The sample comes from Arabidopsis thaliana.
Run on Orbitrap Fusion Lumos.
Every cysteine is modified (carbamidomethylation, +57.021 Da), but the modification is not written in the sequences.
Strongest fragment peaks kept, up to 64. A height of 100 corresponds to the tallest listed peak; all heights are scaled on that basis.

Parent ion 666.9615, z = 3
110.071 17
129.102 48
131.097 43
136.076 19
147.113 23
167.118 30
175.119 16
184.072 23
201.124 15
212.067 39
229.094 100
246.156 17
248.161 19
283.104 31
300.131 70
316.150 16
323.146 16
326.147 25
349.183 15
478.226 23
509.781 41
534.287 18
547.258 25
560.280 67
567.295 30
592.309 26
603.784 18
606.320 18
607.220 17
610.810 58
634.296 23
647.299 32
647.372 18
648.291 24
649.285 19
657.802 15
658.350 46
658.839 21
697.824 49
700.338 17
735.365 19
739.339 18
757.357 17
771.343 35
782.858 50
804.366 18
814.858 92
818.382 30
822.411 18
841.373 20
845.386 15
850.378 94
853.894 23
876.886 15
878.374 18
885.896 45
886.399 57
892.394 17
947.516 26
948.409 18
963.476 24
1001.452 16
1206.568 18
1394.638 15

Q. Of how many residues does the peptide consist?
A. Residue count: 18.

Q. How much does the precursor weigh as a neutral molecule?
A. In daltons, 1997.863, from (m/z − 1.00728) × 3.

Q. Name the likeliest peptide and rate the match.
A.
* NNAASM[Oxidation]TSNEDLEKESSR (0.99)

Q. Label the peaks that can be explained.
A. y1 at 175.12, b2-NH3 at 212.07, b2 at 229.09, b3-NH3 at 283.10, b3 at 300.13, y3 at 349.18, y4 at 478.23, y10^2 at 603.78, y5 at 606.32, y11^2 at 647.30, y12^2 at 697.82, y6 at 735.37, y13-CH4SO^2 at 739.34, y13^2 at 771.34, y14-CH4SO^2 at 782.86, y14^2 at 814.86, y15-CH4SO^2 at 818.38, y15-H2O^2 at 841.37, y15^2 at 850.38, y16-CH4SO^2 at 853.89, y16-H2O^2 at 876.89, y16^2 at 885.90, y16^2 13C at 886.40, y8 at 963.48, y10 at 1206.57, y12 at 1394.64